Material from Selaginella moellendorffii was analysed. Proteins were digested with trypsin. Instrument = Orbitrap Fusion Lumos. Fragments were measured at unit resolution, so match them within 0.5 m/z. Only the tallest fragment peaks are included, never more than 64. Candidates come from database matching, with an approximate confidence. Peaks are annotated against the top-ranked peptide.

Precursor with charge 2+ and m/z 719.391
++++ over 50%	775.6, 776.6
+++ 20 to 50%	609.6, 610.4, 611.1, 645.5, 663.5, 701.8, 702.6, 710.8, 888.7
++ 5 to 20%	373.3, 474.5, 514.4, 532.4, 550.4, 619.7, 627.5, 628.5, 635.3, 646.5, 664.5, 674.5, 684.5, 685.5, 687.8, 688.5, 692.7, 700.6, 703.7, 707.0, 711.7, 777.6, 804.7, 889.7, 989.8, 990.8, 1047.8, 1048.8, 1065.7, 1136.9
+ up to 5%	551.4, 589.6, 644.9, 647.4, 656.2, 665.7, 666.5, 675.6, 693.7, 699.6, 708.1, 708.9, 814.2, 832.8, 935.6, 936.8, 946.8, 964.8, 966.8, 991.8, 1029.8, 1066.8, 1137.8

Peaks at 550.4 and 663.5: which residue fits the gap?
Delta = 113.1; match: leucine or isoleucine (L/I) (residue mass 113.1).

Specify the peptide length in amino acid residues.
A total of 13 residues.

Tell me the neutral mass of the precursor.
Multiplying (m/z − 1.00728) by 2 gives a neutral mass of 1436.767 Da.

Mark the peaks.
373.3,y3 +PTR
474.5,y4 +T
775.6,y7 +GPF
888.7,y8 +I
989.8,y9 +T
1136.9,y10 +F
619.7,y11(2+) +T
550.4,b5
663.5,b6 +I
964.8,b9 +GPF
1065.7,b10 +T
700.6,y6-H2O
532.4,b5-H2O
645.5,b6-H2O
946.8,b9-H2O
1047.8,b10-H2O
710.8,precursor-H2O(2+)
646.5,b6-H2O iso1
664.5,b6 iso1
776.6,y7 iso1
1066.8,b10 iso1
1137.8,y10 iso1

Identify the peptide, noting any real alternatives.
ISTFTIGPFTPTR (prob. 99%)